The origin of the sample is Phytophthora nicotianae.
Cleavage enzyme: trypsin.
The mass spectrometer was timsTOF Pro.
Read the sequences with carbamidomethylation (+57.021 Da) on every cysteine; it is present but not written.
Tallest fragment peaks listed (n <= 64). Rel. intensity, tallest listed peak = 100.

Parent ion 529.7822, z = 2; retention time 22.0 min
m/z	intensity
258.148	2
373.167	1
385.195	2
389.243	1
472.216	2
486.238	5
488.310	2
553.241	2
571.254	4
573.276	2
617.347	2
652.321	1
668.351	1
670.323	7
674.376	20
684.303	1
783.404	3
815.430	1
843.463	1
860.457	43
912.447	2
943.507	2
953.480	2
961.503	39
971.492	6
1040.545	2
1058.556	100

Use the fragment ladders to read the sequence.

The precursor ion at m/z 529.7822 carries charge 2+, so its neutral mass is 1057.550 Da.

The y series goes from the C-terminus, and its starting value is water plus a proton (19.018):
y? 389.243: +370.225 = unidentified residues
y? 488.310: +99.067 = V
y? 617.347: +129.037 = E
y? 674.376: +57.029 = G
y? 860.457: +186.081 = W
y? 961.503: +101.046 = T
Going from the last y ion to the whole peptide (MH+): 97.05 = P

From a start of one proton (1.007), the b ions read from the N-terminal end:
b? 571.254: +570.247 = unidentified residues
b? 670.323: +99.069 = V
b? 783.404: +113.081 = L/I
b? 912.447: +129.043 = E
End of the b ladder to MH+ - H2O: 128.10 = K

The peptide PTWGEVIEK is the match, with a theoretical mass of 1057.544 Da. Caveat: nothing in these steps tells L from I.

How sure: near certain, 99%
Explained peaks: 258.148 y2-H2O+ | 389.243 y3+ | 488.310 y4+ | 553.241 b5-H2O+ | 571.254 b5+ | 617.347 y5+ | 670.323 b6+ | 674.376 y6+ | 783.404 b7+ | 860.457 y7+ | 912.447 b8+ | 961.503 y8+ | 1058.556 parent+